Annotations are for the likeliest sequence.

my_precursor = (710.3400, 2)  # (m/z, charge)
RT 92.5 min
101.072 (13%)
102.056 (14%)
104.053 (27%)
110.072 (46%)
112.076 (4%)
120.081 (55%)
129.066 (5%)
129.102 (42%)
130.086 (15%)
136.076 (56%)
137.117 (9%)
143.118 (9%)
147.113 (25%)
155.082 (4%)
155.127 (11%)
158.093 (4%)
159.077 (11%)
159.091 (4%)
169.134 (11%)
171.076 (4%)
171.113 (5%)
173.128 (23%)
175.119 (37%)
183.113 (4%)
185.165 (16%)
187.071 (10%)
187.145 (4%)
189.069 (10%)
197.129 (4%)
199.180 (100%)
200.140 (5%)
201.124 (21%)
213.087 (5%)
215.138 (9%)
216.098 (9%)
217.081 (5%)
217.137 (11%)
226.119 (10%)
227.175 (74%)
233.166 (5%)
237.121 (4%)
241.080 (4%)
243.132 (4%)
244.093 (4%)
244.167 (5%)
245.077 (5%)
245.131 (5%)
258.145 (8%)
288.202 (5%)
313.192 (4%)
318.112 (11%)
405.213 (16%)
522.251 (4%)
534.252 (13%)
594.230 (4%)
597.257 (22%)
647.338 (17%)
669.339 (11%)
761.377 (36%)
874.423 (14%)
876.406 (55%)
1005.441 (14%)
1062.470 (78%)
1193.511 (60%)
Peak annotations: Imm-E = 102.06; Imm-M = 104.05; y(1)-NH3 = 158.09; internal GE-CO = 159.08; y(1) = 175.12; internal GE = 187.07; internal MG = 189.07; a(2) = 199.18; internal LE-CO = 215.14; internal EN[Deamidated]-CO = 217.08; internal LM-CO = 217.14; b(2) = 227.18; internal LE = 243.13; internal EN[Deamidated] = 245.08; internal LM = 245.13; internal MGE = 318.11; y(3) = 405.21; y(4) = 534.25; y(10)^2 = 597.26; y(5) = 647.34; y(6) = 761.38; y(7) = 876.41; y(8) = 1005.44; y(9) = 1062.47; y(10) = 1193.51
Match: LLMGEN[Deamidated]NLETER
Reliability: 0.95
Next best: none in contention
Mods: deamidation on N6
Elemental formula: C58H98N16O23S
Explained intensity: 57%
From protein: Beta-1,3-galactosyl-O-glycosyl-glycoprotein beta-1,6-N-acetylglucosaminyltransferase (GCNT1, Q02742)
Protein positions: 235-246
Species: Homo sapiens
Precursor neutral mass: 1418.665 Da
Order not fixed by the main ion series: T10-E11

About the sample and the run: The sample material stems from Homo sapiens. Experimental condition: material: prostate tissue, formalin-fixed paraffin-embedded; method: Super-SILAC spike-in standard, SAX fractionation, Q Exactive; extract: whole cell protein extract, FASP digest. Enzymatic digestion was performed using trypsin. Fragment ions were generated by HCD.